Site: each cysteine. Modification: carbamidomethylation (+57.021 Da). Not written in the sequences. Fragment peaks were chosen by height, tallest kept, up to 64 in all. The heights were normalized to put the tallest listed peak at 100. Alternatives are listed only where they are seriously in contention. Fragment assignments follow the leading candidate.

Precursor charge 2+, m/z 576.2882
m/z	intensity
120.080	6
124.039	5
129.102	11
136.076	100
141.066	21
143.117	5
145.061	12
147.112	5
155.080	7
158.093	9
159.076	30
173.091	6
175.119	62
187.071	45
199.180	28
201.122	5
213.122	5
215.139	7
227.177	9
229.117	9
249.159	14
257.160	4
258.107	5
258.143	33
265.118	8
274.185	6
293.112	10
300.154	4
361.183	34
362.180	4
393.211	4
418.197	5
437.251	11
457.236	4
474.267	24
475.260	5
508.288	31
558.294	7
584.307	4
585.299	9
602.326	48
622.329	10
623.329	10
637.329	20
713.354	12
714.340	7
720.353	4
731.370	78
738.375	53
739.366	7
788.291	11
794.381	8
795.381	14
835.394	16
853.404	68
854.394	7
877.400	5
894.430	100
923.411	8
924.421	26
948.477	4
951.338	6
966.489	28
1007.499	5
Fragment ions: imm(Y) at 136.076, b2 at 145.061, y1-NH3 at 158.093, int GE-CO at 159.076, y1 at 175.119, int GE at 187.071, int EQ at 258.107, b3 at 258.143, int YE-CO at 265.118, int YE at 293.112, int IGE at 300.154, y3 at 361.183, y4-NH3 at 457.236, y4 at 474.267, y5-NH3 at 585.299, y5 at 602.326, y6-H2O at 713.354, y6-NH3 at 714.340, y6 at 731.370, y7-NH3 at 877.400, y7 at 894.430
Best candidate: SGLYEQIGER (confidence 99%)
Calculated mass: 1150.5619 Da; Precursor error: -0.0 ppm; Bonds covered: 7 of 9; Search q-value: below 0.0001; Protein: D,D-heptose 1,7-bisphosphate phosphatase (gmhB, Q1LR95); Residues: 109-118; Protein's organism: Cupriavidus metallidurans; Precursor neutral mass: 1150.562 Da

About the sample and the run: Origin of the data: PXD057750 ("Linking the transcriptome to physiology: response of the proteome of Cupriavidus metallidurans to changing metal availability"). The sample was taken from Cupriavidus metallidurans CH34. Conditions of this sample: medium: Tris-buffered mineral salt medium with sodium gluconate. The proteins underwent trypsin digestion. Setup: Orbitrap Exploris 480, HCD.